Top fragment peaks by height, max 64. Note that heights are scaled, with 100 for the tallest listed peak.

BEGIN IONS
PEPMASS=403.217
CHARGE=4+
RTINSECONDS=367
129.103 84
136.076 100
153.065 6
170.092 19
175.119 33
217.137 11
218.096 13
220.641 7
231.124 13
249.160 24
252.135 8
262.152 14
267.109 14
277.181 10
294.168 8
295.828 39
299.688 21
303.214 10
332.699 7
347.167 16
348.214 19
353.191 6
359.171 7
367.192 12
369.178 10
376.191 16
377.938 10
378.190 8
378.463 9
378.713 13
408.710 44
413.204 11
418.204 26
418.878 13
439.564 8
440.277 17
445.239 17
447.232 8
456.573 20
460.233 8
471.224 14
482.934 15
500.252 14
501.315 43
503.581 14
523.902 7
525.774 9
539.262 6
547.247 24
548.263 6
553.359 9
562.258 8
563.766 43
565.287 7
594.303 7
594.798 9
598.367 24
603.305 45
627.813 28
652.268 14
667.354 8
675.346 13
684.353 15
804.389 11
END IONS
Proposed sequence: YIKHEQEELHRK [very strong]
PTMs: none; Theoretical neutral mass: 1608.8372 Da; Intensity explained: 33%; From protein: Endoribonuclease Dicer (Dicer1, Q8R418); Residues: 332-343
Annotated peaks: 129.10 is y1-H2O+ | 136.08 is imm(Y) | 220.64 is y3++ | 249.16 is a2+ | 277.18 is y4++ | 303.21 is y2+ | 332.70 is y5-H2O++ | 440.28 is y3+ | 445.24 is y10+++ | 482.93 is y11+++ | 525.77 is y8-H2O++ | 553.36 is y4+ | 594.30 is y9-H2O++ | 594.80 is y9-NH3++ | 603.31 is y9++ | 667.35 is y10++

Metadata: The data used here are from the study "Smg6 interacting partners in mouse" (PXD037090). The sample originates from Mus musculus. Conditions of this sample: material: testis lysate; treatment: immunoprecipitation with anti-SMG6. Proteolysis: trypsin. Instrument used: LTQ Orbitrap Elite. Fragmentation used: HCD.